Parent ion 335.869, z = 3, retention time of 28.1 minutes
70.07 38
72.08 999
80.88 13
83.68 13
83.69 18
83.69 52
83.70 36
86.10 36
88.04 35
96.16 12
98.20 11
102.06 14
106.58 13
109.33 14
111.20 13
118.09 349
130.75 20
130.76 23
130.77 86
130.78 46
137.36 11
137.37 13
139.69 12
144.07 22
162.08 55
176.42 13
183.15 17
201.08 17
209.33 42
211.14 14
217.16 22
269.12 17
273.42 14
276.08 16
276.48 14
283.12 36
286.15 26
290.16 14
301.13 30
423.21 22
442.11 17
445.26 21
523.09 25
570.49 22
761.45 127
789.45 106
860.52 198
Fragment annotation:
| m/z | ion |
|---|---|
| 70.07 | Imm-P |
| 72.08 | Imm-V |
| 86.10 | Imm-L/I |
| 102.06 | a1 |
| 118.09 | y1 |
| 183.15 | internal-PL-CO |
| 211.14 | internal-PL |
| 217.16 | y2 |
| 269.12 | b2-NH3 |
| 286.15 | b2 |
| 290.16 | b4^2 |
| 423.21 | b3 |
| 761.45 | a6 |
| 789.45 | b6 |
Candidate: ERHRPLVV
Confidence: almost certain
PTMs: none
Molecular formula: C44H76N16O11
Explained intensity: 65%
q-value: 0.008
Taxon: Homo sapiens
Order not fixed by the main ion series: E1-R2, P5-L6

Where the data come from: Biological source: Homo sapiens. Sample conditions: material: leukemic blasts; clinical group: acute myeloid leukemia; extract: MHC class I peptides. Note that the peptides were measured with no protease digestion. Recorded on Q Exactive HF.